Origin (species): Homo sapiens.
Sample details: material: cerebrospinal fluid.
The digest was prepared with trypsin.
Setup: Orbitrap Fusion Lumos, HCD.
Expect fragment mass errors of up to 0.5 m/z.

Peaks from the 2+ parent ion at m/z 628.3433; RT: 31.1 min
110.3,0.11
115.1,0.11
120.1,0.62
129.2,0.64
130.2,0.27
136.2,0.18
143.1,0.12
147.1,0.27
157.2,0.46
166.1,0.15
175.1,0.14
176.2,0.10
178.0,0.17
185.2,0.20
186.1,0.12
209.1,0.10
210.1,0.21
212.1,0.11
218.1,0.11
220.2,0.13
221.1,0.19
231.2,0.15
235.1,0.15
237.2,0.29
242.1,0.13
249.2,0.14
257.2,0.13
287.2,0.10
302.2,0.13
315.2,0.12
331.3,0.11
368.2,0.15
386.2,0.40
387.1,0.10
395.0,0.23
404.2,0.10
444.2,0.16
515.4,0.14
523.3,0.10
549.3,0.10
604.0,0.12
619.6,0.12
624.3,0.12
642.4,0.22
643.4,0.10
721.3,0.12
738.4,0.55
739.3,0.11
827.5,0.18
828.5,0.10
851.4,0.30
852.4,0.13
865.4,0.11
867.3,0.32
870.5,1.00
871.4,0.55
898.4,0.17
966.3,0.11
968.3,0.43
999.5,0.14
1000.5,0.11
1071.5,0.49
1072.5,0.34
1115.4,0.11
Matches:
#1 AGKEPGLQ[+0.9840]IWR	very likely, 90%
PTMs: deamidation on Q8
Molecular formula: C57H90N16O16
Intensity explained: 30%
Bonds covered: 4 of 10
Residues the ladder does not order: A1-G2, P5-W10
Peak annotations: 870.5 = y7, 129.2 = b2, 871.4 = y7 M+1, 157.2 = y1-H2O, 386.2 = b4, 368.2 = b4-H2O, 999.5 = y8, 175.1 = y1, 257.2 = b3, 619.6 = p-H2O(2+), 1000.5 = y8 M+1, 387.1 = b4 M+1, 523.3 = b6-NH3